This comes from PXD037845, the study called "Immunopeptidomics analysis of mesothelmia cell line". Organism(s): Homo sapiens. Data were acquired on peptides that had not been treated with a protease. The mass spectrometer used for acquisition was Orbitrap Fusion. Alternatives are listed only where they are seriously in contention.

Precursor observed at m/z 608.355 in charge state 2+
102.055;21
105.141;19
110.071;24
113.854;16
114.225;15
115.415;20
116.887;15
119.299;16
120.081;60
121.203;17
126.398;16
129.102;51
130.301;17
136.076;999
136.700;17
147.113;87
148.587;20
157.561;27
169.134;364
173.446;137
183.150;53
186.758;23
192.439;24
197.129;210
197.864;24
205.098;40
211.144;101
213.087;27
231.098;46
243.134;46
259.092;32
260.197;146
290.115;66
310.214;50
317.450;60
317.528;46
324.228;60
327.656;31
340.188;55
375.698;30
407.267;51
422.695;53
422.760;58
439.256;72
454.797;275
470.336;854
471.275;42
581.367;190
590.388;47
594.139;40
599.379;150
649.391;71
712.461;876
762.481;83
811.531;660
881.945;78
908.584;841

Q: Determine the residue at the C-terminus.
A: Lysine (K)

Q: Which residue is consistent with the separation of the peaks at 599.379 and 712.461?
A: Subtraction gives 113.082, which matches the residue mass of leucine or isoleucine (L/I) (113.084).

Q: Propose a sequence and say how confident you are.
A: GSYPVIEPLLK
Match confidence: 99%

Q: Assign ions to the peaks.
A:
102.06 → imm(E)
129.10 → y1-H2O
136.08 → imm(Y)
147.11 → y1
169.13 → internal PV-CO
183.15 → internal PL-CO
197.13 → internal PV
211.14 → internal PL
243.13 → internal IE
260.20 → y2
290.12 → b3-H2O
310.21 → internal PVI
324.23 → internal PLL
340.19 → internal IEP
439.26 → internal PVIE
454.80 → y8²⁺
470.34 → y4
581.37 → y5-H2O
599.38 → y5
649.39 → internal PVIEPL
712.46 → y6
811.53 → y7
908.58 → y8

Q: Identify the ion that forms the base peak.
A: m/z 136.076 = imm(Y); the immonium ion of tyrosine.

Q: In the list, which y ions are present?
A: y1, y2, y4, y5, y6, y7 and y8.